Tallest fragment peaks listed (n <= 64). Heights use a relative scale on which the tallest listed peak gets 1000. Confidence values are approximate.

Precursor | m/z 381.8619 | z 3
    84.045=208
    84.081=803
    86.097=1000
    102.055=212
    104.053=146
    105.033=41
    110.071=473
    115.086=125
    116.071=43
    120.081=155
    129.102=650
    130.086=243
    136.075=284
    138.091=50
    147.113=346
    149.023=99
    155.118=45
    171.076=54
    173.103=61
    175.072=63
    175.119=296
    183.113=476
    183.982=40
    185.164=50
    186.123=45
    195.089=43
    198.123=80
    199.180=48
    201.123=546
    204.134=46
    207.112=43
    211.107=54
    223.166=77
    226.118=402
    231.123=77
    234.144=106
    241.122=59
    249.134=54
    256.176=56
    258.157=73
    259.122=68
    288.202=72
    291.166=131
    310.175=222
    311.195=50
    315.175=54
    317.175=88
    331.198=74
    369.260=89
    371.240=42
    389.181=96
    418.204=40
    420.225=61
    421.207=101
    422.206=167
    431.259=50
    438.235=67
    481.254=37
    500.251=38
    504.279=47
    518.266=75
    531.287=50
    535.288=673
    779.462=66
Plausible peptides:
- KHWGGGVMGSK [high]
Modifications: none
Chemical formula: C50H78N16O13S
Precursor mass error: -1.4 ppm
Cleavages seen: 4 of 10
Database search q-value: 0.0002
From protein: 60S ribosomal protein L7a (A0A3Q0KV34)
Taxon: Schistosoma mansoni
Neutral mass: 1142.564 Da
Ion assignments: 84.081 [immonium K-17], 129.102 [y1-18], 110.071 [immonium H], 147.113 [y1], 130.086 [y1-17], 422.206 [y4], 104.053 [immonium M], 291.166 [y3], 234.144 [y2], 249.134 [b2-17], 418.204 [b8-18^2]

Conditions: Biological source: Schistosoma mansoni. Conditions of this sample: material: male posterior third (back end); time: adult, 45 days after mouse infection; sex: male. Digestion of the proteins employed trypsin.